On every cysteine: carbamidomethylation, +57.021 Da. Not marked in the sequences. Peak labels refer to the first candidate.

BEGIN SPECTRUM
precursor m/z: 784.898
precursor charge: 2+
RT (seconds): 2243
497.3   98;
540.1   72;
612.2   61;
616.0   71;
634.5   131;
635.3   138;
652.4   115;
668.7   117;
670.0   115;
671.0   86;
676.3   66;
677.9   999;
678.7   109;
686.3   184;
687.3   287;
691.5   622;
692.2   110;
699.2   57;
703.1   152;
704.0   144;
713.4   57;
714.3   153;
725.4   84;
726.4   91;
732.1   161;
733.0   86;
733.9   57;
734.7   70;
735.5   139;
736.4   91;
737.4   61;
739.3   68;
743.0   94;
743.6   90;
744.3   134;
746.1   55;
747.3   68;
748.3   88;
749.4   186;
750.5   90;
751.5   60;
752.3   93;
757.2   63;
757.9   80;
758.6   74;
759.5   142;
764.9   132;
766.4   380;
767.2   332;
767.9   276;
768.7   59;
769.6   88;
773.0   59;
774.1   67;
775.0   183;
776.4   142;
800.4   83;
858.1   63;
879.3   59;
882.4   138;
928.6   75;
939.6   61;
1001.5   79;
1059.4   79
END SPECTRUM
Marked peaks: 687.3 (y7) | 800.4 (y8 +L) | 928.6 (y10 +GA) | 677.9 (y14 2+) | 735.5 (y15 2+ +D) | 882.4 (b9) | 939.6 (b10 +G) | 752.3 (b8-NH3)
Peptide: VDPSQNGALGPVATDK, probable
Modified residues: none | Elemental formula: C66H109N19O25 | Monoisotopic mass: 1567.7842 Da | Share of listed intensity explained: 22% | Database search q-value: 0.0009 | Order taken from the database: P3-N6, G7-A8, P11-K16

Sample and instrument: Digestion: trypsin. MS2 fragmentation method: CID. Fragment masses are of low resolution, good to about 0.5 m/z.